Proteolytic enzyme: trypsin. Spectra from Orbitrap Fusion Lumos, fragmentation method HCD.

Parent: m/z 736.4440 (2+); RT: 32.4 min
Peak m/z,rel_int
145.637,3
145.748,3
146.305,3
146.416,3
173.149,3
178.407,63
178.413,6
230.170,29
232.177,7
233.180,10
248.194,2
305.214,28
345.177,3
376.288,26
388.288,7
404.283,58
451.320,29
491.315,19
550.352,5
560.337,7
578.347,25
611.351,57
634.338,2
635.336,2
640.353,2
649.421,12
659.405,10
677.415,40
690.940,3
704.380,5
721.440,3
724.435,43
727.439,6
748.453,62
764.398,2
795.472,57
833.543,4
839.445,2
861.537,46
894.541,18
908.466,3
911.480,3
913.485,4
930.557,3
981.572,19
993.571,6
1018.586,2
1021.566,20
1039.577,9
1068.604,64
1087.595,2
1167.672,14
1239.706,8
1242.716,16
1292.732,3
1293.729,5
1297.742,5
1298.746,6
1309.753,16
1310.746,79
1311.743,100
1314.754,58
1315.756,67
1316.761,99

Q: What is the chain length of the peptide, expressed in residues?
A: Number of residues: 8.

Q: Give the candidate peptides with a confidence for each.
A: (+304.21)-VSSVALC(+57.02)K(+304.21) (firm)

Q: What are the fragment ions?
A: {"305.214": "intact tag", "345.177": "SSVA internal", "376.288": "a(1)", "404.283": "b(1)", "451.320": "y(1)", "491.315": "b(2)", "550.352": "a(3)", "560.337": "b(3)-H2O", "578.347": "b(3)", "611.351": "y(2)", "649.421": "a(4)", "659.405": "b(4)-H2O", "677.415": "b(4)", "724.435": "y(3)", "727.439": "parent-H2O²⁺", "748.453": "b(5)", "795.472": "y(4)", "833.543": "a(6)", "861.537": "b(6)", "894.541": "y(5)", "981.572": "y(6)", "993.571": "a(7)", "1021.566": "b(7)", "1068.604": "y(7)"}

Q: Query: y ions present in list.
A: y1, y2, y3, y4, y5, y6 and y7.